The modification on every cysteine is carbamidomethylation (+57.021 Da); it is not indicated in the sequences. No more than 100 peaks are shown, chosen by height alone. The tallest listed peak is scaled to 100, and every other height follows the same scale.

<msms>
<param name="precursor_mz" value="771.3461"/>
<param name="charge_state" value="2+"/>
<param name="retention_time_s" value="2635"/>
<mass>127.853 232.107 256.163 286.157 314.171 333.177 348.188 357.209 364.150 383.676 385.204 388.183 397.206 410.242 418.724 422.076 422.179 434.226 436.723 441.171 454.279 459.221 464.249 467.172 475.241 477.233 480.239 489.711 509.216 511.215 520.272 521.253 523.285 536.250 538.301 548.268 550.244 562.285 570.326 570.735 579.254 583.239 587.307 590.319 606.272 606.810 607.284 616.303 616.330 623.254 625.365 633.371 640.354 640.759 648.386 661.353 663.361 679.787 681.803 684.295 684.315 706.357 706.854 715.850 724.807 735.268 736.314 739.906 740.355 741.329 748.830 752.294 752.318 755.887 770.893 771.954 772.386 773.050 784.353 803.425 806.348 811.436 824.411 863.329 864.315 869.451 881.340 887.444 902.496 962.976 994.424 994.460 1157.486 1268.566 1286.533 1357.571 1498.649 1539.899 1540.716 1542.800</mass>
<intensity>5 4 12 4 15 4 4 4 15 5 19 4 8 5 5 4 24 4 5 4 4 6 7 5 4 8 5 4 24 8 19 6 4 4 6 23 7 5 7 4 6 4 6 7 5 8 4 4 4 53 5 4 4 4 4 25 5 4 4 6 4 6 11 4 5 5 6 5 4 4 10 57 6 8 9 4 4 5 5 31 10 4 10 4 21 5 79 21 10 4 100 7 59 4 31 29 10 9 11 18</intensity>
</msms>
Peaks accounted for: 994.424 [y8]; 881.340 [y7]; 1157.486 [y9]; 752.294 [y6]; 623.254 [y5]; 1286.533 [y10]; 1357.571 [y11]; 661.353 [b6]; 509.216 [y4]; 422.179 [y3]; 548.268 [b5]; 864.315 [y7-NH3]; 520.272 [a5]; 385.204 [b4]; 314.171 [internal LAE]; 364.150 [internal AEY]; 256.163 [b3]; 477.233 [internal LAEY]; 579.254 [y9^2]; 735.268 [y6-NH3]; 357.209 [a4]; 570.735 [y9-NH3^2]; 441.171 [y7^2]; 863.329 [y7-H2O]
Interpretation: ALAEYLEENSSCR
Match confidence: 99%
Theoretical neutral mass: 1540.6828 Da
Precursor mass error: -3.3 ppm
Bond coverage: 9 of 12
Precursor neutral mass: 1540.678 Da
Order not shown by the fragments: A1-L2, S11-R13

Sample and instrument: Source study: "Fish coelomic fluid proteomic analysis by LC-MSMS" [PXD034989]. The digestion used trypsin. Instrument: timsTOF Pro.